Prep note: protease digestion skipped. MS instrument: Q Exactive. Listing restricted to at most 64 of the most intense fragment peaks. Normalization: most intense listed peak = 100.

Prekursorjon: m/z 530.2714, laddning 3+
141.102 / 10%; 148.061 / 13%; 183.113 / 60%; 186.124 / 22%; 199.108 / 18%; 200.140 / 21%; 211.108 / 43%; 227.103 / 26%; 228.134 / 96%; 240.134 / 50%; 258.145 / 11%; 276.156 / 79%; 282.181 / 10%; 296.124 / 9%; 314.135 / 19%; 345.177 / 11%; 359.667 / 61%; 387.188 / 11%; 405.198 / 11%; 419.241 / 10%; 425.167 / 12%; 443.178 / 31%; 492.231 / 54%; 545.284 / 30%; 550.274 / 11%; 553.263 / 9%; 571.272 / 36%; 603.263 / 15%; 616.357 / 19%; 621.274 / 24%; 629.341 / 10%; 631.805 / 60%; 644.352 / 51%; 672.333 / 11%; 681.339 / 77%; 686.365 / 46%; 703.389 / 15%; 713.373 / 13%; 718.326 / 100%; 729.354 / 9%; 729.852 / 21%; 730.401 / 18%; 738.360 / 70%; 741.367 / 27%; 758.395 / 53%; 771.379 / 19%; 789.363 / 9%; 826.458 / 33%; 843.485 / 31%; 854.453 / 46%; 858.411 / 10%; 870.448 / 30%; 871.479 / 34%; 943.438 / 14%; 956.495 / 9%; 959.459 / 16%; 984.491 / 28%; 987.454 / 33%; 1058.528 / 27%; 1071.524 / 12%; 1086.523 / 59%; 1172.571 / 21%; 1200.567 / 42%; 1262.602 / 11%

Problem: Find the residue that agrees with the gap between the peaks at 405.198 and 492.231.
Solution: gap=87.033; residue=serine (S); residue mass=87.032

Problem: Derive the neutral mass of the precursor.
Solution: By the relation M = (m/z − 1.00728) × 3, M is 1587.792 Da.

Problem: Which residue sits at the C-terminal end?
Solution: Glutamate, symbol E.

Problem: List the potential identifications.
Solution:
  LNVYRGPAPESEKE	0.99

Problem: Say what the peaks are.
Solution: 148.061 y1, 199.108 internal PE-28, 200.140 a2, 211.108 b2-17, 227.103 internal PE, 228.134 b2, 258.145 y2-18, 276.156 y2, 296.124 internal PES-18, 314.135 internal PES, 345.177 internal SEK, 359.667 y6(2+), 387.188 y3-18, 405.198 y3, 419.241 internal VYR, 443.178 internal PESE, 492.231 y4, 550.274 y10(2+), 571.272 internal PESEK, 603.263 y5-18, 621.274 y5, 629.341 b5-17, 631.805 y11(2+), 672.333 y12-18(2+), 681.339 y12(2+), 686.365 b6-17, 703.389 b6, 718.326 y6, 729.354 y13-18(2+), 729.852 y13-17(2+), 738.360 y13(2+), 789.363 y7, 843.485 a8, 854.453 b8-17, 871.479 b8, 943.438 y9, 1262.602 y11

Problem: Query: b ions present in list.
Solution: b2, b6 and b8.

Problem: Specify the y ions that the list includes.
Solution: y1, y2, y3, y4, y5, y6, y7, y9, y10, y11, y12 and y13.

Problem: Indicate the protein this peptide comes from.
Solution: Mast cell carboxypeptidase A (Cpa3, P15089, Mus musculus), residues 269 to 282.